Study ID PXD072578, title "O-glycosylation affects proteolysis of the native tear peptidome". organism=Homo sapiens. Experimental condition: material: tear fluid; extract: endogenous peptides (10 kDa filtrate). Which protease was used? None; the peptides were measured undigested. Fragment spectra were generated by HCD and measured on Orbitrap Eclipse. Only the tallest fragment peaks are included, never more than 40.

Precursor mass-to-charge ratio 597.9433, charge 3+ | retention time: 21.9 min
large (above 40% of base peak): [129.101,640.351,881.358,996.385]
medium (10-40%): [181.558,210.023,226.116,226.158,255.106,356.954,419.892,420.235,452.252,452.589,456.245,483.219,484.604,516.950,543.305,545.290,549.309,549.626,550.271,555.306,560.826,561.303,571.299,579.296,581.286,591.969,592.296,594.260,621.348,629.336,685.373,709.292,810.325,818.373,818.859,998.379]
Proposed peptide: GVGGRGSPKDATDRC[Carbamidomethyl]C[Carbamidomethyl]V (90%)
PTMs: carbamidomethylation on C15 and carbamidomethylation on C16
Chemical formula: C69H118N26O26S2
Share of listed intensity explained: 34%
Protein match: Phospholipase A2, membrane associated (PLA2G2A, P14555)
Protein's organism: Homo sapiens
Precursor neutral mass: 1790.808 Da
Order not shown by the fragments: G1-V2, G3-S7, P8-K9, T12-D13, R14-V17
Fragment assignments:
mz,ion
129.101,a2
456.245,b10²⁺
543.305,a7
571.299,b7
594.260,y4
810.325,y6
818.373,y15²⁺
881.358,y7
996.385,y8